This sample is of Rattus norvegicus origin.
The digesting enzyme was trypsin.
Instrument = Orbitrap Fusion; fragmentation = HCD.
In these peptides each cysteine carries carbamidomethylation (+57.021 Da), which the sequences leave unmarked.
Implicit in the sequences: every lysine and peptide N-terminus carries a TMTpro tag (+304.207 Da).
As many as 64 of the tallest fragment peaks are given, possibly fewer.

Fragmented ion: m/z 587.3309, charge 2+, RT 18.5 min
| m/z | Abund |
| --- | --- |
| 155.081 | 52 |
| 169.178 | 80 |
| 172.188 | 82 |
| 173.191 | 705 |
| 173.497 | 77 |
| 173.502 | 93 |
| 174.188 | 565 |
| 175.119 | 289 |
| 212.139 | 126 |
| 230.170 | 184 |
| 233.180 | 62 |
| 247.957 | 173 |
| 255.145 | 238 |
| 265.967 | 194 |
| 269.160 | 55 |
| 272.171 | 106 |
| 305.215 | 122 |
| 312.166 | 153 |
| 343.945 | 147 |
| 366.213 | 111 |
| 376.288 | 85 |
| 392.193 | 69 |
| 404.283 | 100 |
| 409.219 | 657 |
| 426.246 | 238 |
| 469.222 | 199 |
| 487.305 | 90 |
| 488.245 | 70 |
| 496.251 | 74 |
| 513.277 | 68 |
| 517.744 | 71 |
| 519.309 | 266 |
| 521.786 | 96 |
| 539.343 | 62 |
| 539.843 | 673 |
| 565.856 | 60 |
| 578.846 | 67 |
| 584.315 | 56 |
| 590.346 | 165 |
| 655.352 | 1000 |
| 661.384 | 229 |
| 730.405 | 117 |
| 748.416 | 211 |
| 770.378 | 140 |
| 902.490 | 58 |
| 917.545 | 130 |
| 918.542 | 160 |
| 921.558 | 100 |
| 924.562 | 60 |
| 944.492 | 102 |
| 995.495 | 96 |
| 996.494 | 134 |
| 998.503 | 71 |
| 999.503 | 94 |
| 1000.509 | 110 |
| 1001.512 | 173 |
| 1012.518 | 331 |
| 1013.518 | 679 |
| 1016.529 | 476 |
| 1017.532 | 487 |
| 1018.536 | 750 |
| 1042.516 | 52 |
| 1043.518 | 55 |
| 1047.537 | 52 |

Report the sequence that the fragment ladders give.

The precursor ion at m/z 587.3309 carries charge 2+, so its neutral mass is 1172.647 Da.

y-ion ladder, read starting at the C-terminus, from H2O plus a proton (19.018):
y1 175.119: +156.101 = R
y2 272.171: +97.052 = P
y4 426.246: +154.075 = tentatively G + P, order unknown
y5 513.277: +87.031 = S
y6 584.315: +71.038 = A
y7 655.352: +71.037 = A
y8 770.378: +115.026 = D
Delta (MH+ - last y): 403.28 = V with the terminal +304.21

b series, reading in from the N-terminus, initial value a proton (1.007):
b1 404.283: +403.276 = V with the terminal +304.21
b2 519.309: +115.026 = D
b3 590.346: +71.037 = A
b4 661.384: +71.038 = A
b5 748.416: +87.032 = S
b7 902.490: +154.074 = tentatively G + P, order unknown
The gap from the last b ion to the whole peptide (MH+, less water) is 253.15, which corresponds to tentatively P + R, order unknown

Together the steps give VDAAS<gap 154.074>PR, with each open stretch written as its mass.

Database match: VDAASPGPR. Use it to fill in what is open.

154.074 = PG (calculated 154.074)
Peptide mass: 1172.647 Da (calculated).

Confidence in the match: 99%
Explained peaks: 175.119 (y1) | 272.171 (y2) | 426.246 (y4) | 513.277 (y5) | 584.315 (y6) | 655.352 (y7) | 770.378 (y8) | 404.283 (b1) | 519.309 (b2) | 590.346 (b3) | 661.384 (b4) | 748.416 (b5) | 902.490 (b7) | 255.145 (y2-17) | 312.166 (y3-17) | 409.219 (y4-17) | 496.251 (y5-17) | 730.405 (b5-18) | 376.288 (a1) | 305.215 (tag ion)